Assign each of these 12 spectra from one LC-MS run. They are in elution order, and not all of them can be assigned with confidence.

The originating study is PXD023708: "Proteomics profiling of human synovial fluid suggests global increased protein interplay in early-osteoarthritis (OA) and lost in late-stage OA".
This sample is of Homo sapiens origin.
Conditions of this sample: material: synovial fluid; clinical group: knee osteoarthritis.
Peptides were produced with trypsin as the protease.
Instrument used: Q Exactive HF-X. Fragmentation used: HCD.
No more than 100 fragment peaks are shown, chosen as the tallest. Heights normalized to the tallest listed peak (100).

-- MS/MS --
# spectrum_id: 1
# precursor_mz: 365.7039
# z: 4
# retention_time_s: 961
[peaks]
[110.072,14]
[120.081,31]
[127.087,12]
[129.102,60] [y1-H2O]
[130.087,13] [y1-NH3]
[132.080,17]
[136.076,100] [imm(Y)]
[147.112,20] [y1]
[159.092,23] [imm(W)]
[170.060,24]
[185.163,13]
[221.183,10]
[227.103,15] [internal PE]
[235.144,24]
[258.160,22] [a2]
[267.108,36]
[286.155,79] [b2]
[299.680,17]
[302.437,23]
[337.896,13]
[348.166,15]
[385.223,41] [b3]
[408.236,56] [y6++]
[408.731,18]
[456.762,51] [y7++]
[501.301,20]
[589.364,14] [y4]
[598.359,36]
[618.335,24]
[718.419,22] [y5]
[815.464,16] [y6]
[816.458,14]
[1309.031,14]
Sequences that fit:
#1 VWVYPPEK(cam)KEK (long shot, 35%)
#2 VWVYPPEKK(cam)EK (long shot, 35%)
#3 none of these (long shot, 30%)

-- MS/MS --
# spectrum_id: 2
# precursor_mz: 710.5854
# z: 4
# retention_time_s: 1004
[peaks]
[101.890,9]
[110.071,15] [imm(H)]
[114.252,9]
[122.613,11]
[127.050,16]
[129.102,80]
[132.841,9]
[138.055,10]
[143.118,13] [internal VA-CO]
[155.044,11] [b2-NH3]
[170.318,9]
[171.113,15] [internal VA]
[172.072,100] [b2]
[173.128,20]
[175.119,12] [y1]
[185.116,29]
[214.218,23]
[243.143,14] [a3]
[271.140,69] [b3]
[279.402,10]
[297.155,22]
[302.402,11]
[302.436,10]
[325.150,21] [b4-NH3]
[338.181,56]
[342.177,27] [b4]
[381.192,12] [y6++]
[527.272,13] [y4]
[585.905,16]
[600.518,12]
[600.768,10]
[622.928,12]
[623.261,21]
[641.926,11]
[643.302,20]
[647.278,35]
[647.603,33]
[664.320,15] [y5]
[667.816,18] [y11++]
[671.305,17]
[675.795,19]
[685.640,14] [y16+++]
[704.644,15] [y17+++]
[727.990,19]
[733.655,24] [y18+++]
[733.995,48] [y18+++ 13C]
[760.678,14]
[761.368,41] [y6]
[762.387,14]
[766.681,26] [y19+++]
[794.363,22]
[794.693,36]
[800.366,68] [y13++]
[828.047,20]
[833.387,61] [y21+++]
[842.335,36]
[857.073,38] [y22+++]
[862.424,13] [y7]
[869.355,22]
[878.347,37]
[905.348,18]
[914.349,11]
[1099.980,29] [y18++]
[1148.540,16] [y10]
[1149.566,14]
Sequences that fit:
#1 GNVAVTVSGH(cam)TC(cam)QHWSAQTPHTHNR (toss-up, 45%)
#2 GNVAVTVSGHTC(cam)QH(cam)WSAQTPHTHNR (long shot, 25%)
#3 none of these (long shot, 30%)

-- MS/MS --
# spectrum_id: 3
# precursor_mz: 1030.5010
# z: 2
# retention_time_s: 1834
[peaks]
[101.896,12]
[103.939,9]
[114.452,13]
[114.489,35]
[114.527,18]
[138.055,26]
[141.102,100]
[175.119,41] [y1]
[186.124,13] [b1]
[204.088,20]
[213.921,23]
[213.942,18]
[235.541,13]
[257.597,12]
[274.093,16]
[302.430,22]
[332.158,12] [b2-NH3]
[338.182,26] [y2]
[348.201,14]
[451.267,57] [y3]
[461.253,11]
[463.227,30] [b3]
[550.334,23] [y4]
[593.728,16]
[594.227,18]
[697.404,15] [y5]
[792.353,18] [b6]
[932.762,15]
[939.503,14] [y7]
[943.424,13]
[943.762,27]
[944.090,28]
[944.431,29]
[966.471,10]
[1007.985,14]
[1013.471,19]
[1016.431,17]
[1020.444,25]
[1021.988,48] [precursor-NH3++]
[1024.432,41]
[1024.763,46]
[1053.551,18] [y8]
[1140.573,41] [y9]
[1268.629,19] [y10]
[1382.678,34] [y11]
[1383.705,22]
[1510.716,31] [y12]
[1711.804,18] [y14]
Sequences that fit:
#1 (cam)-KYNSQNQSNNQFVLYR (toss-up, 45%)
#2 K(cam)YNSQNQSNNQFVLYR (long shot, 30%)
#3 none of these (long shot, 25%)

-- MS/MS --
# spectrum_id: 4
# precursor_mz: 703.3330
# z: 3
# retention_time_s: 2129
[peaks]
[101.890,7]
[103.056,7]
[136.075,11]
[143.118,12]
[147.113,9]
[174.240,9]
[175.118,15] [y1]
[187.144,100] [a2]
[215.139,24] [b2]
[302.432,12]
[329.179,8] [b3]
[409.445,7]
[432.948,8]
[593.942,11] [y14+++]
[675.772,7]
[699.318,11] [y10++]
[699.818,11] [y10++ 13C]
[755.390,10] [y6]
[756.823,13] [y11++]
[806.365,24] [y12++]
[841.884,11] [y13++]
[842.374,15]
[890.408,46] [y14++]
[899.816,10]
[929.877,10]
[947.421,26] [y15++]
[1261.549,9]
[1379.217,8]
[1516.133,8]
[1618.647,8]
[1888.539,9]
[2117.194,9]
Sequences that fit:
#1 TINPAVDHC(cam)C(cam)K(cam)TNFAFR (toss-up, 50%)
#2 TINPAVDH(cam)C(cam)C(cam)KTNFAFR (long shot, 25%)
#3 none of these (long shot, 25%)

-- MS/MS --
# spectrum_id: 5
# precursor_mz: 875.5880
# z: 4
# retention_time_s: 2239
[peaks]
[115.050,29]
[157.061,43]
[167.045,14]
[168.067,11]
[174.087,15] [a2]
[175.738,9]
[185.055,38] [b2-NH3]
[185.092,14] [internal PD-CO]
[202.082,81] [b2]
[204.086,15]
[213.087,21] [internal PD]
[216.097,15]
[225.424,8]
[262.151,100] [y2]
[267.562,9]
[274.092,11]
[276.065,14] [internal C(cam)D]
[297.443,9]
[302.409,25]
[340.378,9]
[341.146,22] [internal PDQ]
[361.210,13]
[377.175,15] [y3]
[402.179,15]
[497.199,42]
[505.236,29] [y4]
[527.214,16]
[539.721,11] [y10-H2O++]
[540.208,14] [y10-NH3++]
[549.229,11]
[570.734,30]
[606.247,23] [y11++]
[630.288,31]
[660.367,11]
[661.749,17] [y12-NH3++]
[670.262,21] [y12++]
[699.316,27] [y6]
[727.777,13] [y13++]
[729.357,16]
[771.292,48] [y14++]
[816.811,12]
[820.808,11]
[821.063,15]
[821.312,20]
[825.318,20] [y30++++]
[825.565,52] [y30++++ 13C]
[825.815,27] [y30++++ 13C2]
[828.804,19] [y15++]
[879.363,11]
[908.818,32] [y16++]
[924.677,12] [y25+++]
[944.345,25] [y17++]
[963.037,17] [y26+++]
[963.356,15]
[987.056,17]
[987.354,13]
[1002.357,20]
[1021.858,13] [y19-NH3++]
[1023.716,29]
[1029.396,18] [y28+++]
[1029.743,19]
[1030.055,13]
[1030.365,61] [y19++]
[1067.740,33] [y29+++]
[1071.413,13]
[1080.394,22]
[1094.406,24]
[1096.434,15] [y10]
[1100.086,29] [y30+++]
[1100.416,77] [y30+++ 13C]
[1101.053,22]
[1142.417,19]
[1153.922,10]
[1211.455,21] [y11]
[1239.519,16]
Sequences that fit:
#1 SNPDQADVDHDFVGDAC(cam)DSDQDQD(-h2o)GDGHQDSR (toss-up, 40%)
#2 SNPDQADVDHDFVGDAC(cam)DSDQDQDGD(-h2o)GHQDSR (toss-up, 40%)
#3 none of these (long shot, 20%)
From protein: Cartilage oligomeric matrix protein (COMP, P49747)
Species: Homo sapiens

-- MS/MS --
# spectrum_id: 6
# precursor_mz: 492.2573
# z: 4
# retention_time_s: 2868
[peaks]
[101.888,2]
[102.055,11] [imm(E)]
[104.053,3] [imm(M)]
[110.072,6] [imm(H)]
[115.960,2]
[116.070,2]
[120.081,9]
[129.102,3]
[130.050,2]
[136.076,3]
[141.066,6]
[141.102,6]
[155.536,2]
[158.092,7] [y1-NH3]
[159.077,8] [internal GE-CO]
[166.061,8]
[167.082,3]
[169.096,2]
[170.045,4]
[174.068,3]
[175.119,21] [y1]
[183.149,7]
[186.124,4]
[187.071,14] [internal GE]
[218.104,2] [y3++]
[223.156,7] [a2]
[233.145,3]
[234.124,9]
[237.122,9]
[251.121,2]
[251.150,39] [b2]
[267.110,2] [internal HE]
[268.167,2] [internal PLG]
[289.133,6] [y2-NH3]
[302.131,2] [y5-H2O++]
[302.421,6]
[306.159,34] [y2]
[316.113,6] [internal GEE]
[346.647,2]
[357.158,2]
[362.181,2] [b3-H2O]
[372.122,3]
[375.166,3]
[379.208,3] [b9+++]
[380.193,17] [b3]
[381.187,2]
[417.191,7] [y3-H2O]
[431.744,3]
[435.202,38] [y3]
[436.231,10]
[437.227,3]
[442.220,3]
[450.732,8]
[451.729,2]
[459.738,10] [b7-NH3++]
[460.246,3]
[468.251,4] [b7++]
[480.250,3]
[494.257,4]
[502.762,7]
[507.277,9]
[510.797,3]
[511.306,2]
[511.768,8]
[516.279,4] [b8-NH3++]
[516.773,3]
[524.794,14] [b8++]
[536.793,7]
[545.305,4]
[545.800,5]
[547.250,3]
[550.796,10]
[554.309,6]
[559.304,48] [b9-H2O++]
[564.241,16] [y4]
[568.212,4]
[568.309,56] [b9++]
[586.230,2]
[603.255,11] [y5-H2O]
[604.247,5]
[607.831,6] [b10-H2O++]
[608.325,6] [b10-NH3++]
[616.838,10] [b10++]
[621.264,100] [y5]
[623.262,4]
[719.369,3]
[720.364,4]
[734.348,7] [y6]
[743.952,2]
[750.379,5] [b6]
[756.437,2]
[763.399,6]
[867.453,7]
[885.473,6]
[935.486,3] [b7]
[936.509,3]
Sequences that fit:
#1 LHELQEK(cam)LSPLGEEMR (likely, 75%)
#2 none of these (long shot, 25%)

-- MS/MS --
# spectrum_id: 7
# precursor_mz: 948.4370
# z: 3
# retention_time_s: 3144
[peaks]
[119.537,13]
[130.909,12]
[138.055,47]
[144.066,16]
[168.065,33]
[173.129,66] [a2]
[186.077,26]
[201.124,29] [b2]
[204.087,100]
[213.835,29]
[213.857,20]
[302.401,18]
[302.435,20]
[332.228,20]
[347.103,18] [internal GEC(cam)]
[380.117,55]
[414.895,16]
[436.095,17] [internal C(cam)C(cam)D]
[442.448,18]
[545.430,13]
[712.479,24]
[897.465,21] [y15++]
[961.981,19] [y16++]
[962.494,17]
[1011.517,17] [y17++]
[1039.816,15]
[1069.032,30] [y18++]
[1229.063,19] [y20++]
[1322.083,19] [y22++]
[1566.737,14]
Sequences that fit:
#1 SLGEC(cam)C(cam)DVEDSTTC(cam)FNAKGPLLKK(glut) (long shot, 25%)
#2 SLGEC(cam)C(cam)DVEDSTTC(cam)FNAKGPLLK(glut)K (long shot, 10%)
#3 SLGEC(cam)C(cam)DVEDSTTC(cam)FNAK(glut)GPLLKK (long shot, 5%)
#4 none of these (toss-up, 60%)

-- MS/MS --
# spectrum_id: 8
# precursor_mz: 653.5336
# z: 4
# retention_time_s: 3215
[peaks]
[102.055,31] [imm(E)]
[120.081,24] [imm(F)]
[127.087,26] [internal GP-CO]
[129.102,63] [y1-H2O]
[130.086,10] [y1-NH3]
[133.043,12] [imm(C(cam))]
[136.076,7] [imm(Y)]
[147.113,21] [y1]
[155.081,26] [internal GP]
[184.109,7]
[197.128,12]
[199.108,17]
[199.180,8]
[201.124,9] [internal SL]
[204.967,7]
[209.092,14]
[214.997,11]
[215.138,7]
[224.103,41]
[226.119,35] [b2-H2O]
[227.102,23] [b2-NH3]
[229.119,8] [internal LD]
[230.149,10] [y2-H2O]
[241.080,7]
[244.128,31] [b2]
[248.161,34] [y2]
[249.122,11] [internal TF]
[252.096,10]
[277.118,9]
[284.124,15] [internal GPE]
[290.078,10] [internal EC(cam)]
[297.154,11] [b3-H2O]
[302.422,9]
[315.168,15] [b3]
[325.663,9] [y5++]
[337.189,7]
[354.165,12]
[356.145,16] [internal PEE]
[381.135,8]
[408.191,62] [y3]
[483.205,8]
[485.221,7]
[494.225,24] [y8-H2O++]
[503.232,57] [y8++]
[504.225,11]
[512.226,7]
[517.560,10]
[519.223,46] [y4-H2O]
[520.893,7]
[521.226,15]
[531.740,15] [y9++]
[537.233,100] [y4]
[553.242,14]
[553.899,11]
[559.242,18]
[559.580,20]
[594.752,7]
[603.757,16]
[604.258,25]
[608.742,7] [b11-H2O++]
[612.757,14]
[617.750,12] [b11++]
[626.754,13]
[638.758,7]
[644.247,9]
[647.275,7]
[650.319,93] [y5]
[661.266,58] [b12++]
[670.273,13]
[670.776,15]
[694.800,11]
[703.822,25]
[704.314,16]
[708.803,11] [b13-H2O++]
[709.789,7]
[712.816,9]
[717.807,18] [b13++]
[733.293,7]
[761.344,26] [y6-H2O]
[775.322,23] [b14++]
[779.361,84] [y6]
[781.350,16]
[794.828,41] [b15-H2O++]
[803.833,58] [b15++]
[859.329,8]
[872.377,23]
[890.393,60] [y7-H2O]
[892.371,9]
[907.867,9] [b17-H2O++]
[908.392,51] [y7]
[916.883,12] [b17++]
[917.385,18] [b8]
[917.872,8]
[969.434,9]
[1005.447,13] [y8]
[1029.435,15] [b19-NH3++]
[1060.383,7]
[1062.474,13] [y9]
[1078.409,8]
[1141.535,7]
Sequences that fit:
#1 DKATFGC(cam)HD(-h2o)GYSLDGPEEIEC(cam)TK (toss-up, 45%)
#2 DKATFGC(cam)HDGYS(-h2o)LDGPEEIEC(cam)TK (long shot, 25%)
#3 DKAT(-h2o)FGC(cam)HDGYSLDGPEEIEC(cam)TK (long shot, 10%)
#4 none of these (long shot, 20%)

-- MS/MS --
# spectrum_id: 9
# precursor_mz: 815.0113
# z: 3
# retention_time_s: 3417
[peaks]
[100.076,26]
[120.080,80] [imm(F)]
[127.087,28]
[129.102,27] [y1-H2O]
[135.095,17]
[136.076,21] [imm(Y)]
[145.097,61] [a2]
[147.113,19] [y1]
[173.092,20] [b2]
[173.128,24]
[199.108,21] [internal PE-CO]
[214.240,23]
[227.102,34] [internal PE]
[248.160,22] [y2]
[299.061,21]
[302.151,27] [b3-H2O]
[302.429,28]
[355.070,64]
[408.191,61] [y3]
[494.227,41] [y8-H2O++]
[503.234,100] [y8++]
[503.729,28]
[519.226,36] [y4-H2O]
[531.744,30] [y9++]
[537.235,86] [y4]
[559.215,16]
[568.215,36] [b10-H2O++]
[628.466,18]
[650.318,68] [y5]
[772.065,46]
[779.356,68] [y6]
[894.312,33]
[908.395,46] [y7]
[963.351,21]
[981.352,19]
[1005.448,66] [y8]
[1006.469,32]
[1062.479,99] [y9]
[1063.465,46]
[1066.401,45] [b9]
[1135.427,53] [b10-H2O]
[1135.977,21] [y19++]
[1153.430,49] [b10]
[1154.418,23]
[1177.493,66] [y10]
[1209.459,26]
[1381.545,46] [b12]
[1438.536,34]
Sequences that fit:
#1 ATFGC(cam)H(cam)DGYSLDGPEEIEC(cam)TK (toss-up, 60%)
#2 ATFGC(cam)HD(cam)GYSLDGPEEIEC(cam)TK (long shot, 10%)
#3 none of these (long shot, 30%)

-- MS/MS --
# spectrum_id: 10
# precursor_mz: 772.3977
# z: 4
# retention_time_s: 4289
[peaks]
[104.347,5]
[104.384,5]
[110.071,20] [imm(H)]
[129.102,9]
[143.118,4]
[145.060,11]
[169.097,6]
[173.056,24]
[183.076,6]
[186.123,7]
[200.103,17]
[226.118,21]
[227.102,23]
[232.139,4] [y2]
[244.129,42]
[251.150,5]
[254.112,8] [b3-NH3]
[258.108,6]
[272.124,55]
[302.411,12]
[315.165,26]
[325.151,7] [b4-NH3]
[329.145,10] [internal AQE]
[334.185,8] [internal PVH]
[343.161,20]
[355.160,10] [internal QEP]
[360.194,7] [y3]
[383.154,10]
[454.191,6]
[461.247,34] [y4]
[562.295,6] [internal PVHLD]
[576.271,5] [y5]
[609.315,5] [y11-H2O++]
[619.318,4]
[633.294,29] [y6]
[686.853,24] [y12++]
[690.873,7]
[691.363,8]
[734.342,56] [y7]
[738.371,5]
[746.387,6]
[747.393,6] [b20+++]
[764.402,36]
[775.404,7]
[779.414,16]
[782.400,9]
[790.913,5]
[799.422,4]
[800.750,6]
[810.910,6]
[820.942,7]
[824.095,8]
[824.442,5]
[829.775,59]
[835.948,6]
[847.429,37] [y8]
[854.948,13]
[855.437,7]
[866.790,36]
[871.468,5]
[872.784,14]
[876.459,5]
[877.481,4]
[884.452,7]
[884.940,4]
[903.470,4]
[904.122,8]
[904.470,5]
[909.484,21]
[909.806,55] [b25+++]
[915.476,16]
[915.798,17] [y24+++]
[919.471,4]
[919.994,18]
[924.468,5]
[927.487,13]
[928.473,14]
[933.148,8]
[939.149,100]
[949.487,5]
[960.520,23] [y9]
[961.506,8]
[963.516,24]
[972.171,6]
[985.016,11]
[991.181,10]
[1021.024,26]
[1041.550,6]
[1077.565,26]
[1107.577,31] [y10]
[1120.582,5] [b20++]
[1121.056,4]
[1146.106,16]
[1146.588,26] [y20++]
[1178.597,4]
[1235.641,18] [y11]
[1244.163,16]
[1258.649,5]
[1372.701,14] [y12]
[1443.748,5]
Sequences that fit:
#1 NGVAQEPVHLDSPAIK(cm)HQFLLTGDTQGR (long shot, 35%)
#2 none of these (likely, 65%)

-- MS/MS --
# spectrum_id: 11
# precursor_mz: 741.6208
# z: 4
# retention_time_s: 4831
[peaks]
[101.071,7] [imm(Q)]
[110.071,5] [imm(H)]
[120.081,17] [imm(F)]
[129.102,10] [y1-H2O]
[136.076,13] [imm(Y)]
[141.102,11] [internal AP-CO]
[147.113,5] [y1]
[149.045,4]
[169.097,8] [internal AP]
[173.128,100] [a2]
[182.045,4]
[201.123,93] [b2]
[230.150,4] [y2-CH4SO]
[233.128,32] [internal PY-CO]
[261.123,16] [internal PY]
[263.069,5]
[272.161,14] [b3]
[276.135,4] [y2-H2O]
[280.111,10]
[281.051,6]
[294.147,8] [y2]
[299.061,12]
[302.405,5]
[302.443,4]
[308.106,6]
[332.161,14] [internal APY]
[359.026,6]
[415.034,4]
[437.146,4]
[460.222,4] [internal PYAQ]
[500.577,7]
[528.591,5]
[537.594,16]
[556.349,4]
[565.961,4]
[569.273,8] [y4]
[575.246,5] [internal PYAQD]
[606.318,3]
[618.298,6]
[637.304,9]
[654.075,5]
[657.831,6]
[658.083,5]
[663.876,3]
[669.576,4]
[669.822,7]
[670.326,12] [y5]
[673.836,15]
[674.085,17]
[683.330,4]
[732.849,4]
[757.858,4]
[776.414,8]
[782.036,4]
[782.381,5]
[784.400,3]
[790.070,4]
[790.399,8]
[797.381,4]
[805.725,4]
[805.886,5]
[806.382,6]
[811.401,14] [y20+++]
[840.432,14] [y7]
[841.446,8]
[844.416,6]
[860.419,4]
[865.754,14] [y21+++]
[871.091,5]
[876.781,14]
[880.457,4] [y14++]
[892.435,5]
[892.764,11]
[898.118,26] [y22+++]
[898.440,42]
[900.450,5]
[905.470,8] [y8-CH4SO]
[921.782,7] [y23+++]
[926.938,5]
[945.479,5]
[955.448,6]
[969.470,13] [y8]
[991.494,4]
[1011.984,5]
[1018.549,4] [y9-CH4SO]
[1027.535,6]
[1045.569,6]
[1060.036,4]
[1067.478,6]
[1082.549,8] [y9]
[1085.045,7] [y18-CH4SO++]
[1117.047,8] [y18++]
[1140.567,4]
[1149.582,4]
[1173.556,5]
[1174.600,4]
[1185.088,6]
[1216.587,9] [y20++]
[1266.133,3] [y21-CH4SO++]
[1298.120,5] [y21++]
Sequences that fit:
#1 SLAPYAQDTQEK(cam)LNHQLEGLTFQM(ox)K (toss-up, 40%)
#2 SLAPYAQDTQEKLNH(cam)QLEGLTFQM(ox)K (long shot, 30%)
#3 none of these (long shot, 30%)

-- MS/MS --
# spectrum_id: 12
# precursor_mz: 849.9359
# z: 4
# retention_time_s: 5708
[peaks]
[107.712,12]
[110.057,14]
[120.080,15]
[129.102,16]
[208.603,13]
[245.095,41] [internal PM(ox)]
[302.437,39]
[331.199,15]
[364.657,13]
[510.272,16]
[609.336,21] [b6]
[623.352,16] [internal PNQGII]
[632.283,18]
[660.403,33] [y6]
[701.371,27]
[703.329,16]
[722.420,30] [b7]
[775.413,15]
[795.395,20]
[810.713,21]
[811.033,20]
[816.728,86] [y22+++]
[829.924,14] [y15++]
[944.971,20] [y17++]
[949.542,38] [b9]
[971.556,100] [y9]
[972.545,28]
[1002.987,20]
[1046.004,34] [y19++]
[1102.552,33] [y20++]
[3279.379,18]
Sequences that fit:
#1 VPNQGIIINPM(ox)LSDETNIC(cam)N(deam)GKPVDGLTTLR (likely, 70%)
#2 VPNQGIIINPM(ox)LSDETN(deam)IC(cam)NGKPVDGLTTLR (long shot, 15%)
#3 none of these (long shot, 15%)
From protein: Proteoglycan 4 (PRG4, Q92954)
Species: Homo sapiens